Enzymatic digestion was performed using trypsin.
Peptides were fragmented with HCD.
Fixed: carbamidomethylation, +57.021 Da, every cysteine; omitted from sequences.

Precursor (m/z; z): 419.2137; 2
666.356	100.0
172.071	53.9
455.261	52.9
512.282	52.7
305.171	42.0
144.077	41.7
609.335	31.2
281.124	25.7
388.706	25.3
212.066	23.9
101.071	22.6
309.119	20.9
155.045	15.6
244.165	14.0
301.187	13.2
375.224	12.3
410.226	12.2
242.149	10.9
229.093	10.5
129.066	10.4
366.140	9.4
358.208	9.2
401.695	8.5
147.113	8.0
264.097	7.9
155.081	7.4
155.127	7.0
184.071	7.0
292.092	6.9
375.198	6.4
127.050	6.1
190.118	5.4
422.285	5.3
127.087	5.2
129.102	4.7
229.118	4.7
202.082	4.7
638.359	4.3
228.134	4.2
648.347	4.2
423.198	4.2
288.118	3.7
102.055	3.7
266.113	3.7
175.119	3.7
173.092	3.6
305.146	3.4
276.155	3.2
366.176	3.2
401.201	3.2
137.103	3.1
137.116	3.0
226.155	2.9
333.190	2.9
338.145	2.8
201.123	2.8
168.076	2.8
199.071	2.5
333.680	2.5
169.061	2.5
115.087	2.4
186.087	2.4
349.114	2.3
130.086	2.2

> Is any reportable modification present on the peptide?
Yes. Reportable: carbamylation on the N-terminus.

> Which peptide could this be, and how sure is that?
[+43.0058]-QGPGPGGPK
Chance of being right: 0.99

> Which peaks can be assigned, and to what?
101.071 = immonium Q, 127.087 = GP-28 internal, 129.102 = y(1)-18, 130.086 = y(1)-17, 144.077 = a(1), 147.113 = y(1), 155.081 = GP internal, 172.071 = b(1), 212.066 = b(2)-17, 226.155 = y(2)-18, 228.134 = y(5)^2+, 229.093 = b(2), 244.165 = y(2), 301.187 = y(3), 305.171 = y(7)^2+, 309.119 = b(3)-17, 333.680 = y(8)^2+, 358.208 = y(4), 366.140 = b(4)-17, 366.176 = PGPGG internal, 455.261 = y(5), 512.282 = y(6), 609.335 = y(7), 666.356 = y(8)

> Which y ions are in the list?
y1, y2, y3, y4, y5, y6, y7 and y8.

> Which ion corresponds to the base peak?
m/z 666.356 is identified as y(8), representing the last 8 residues (GPGPGGPK), charge 1+.